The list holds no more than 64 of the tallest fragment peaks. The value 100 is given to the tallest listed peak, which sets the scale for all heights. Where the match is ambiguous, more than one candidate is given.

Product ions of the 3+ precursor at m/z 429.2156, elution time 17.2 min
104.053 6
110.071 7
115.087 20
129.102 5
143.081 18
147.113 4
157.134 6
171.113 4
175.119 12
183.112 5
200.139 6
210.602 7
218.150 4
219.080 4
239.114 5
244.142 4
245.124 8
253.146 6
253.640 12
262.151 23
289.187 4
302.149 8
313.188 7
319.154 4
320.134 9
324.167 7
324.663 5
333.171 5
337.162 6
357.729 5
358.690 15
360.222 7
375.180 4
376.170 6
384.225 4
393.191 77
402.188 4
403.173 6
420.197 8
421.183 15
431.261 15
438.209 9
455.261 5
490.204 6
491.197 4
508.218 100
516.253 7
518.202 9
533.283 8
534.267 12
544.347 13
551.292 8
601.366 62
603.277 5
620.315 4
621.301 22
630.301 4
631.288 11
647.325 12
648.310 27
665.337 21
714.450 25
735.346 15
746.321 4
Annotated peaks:
104.053: imm(M)
110.071: imm(H)
175.119: y1
210.602: b4-H2O²⁺
219.080: internal MS
239.114: internal HT
244.142: y2-H2O
245.124: y2-NH3
262.151: y2
302.149: y5-H2O²⁺
319.154: b3-H2O
320.134: b3-NH3
324.167: b6-H2O²⁺
333.171: b6²⁺
337.162: b3
375.180: y3-H2O
393.191: y3
420.197: b4-H2O
421.183: b4-NH3
438.209: b4
490.204: y4-H2O
508.218: y4
533.283: b5-H2O
534.267: b5-NH3
551.292: b5
621.301: y5
647.325: b6-H2O
648.310: b6-NH3
665.337: b6
735.346: y6
Top hit: QAHTLNIDMSR
P(correct): 99%
Mods: none; Calculated monoisotopic mass: 1284.6245 Da; Cleavages seen: 8 of 10; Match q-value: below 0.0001; Protein: Type II secretion system protein E (Amuc_1586, B2ULL9); Residues: 448-458; Species: Akkermansia muciniphila; Order not shown by the fragments: Q1-H3
Likely co-fragmented peptide: AALGLAAAAK/2 at m/z 428.77, with b2 143.081, y1 147.113, y2 218.150, y3 289.187, b4 313.188, y4 360.222, y5 431.261, y6 544.347, y7 601.366, y8 714.450

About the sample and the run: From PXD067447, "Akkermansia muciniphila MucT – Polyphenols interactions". Source organism: Akkermansia muciniphila ATCC BAA-835. Conditions of this sample: strain: MucT (ATCC BAA-835); material: cells; medium: basal medium; treatment: vehicle control; time: 21 h. Protein digestion was performed with trypsin. Which instrument and fragmentation? Orbitrap Exploris 480 and HCD.